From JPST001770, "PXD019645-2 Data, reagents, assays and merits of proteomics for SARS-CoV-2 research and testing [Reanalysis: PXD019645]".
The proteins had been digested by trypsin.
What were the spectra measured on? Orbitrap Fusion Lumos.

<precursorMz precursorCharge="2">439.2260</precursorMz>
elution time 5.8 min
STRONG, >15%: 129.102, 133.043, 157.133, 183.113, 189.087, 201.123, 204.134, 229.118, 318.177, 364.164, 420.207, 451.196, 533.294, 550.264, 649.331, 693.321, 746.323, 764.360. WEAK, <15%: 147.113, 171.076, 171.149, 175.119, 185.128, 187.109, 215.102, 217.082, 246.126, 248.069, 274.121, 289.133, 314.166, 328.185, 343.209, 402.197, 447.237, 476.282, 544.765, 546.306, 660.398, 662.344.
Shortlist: {"LDVVSC[Carbamidomethyl]GK": "very high, 99%"}
Mods: carbamidomethylation on C6
Calculated mass: 876.4375 Da
Precursor mass error: -0.1 ppm
Bond coverage: 7 of 7
Precursor neutral mass: 876.437 Da
Fragment assignments:
451.196	y4
550.264	y5
649.331	y6
201.123	a2
764.360	y7
229.118	b2
364.164	y3
129.102	y1-H2O
204.134	y2
133.043	C(cam) immonium
147.113	y1
187.109	y2-NH3
248.069	int(SC[Carbamidomethyl])
215.102	int(DV)
328.185	b3